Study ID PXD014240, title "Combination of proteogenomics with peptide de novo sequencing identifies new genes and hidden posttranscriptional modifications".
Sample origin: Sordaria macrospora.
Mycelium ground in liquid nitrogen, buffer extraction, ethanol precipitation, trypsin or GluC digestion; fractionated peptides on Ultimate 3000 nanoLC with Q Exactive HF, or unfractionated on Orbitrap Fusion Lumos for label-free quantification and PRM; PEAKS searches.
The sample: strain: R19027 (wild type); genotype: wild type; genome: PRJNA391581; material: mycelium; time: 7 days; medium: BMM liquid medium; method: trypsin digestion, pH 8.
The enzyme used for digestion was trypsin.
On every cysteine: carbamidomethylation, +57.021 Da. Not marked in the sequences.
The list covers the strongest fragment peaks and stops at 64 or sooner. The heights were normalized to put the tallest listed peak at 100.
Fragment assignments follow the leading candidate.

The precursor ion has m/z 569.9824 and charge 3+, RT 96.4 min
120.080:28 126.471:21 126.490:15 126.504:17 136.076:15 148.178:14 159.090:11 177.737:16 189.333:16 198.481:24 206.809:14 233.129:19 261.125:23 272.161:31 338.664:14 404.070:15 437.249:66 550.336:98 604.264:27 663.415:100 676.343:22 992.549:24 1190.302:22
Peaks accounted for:
| m/z | ion |
|---|---|
| 437.249 | y3+ +YVR |
| 550.336 | y4+ +I |
| 663.415 | y5+ +L |
| 992.549 | y8+ +DDV |
| 272.161 | b3+ +SAI |
| 233.129 | internal PY-CO |
| 261.125 | internal PY |
| 604.264 | internal PYLDD |
| 136.076 | imm(Y) |
Candidates: {"SAIAPYLDDVLIYVR": 0.90}
Modifications: none | Elemental formula: C80H126N18O23 | Precursor error: +0.6 ppm | Share of listed intensity explained: 62% | Backbone bonds with an ion: 5 of 14 | From protein: Serine/threonine-protein kinase TOR (SMACR_03322, A0A8S8ZXT6) | Position in protein: 355-369 | Order not fixed by the main ion series: S1-I3, A4-L7, D8-V10, Y13-R15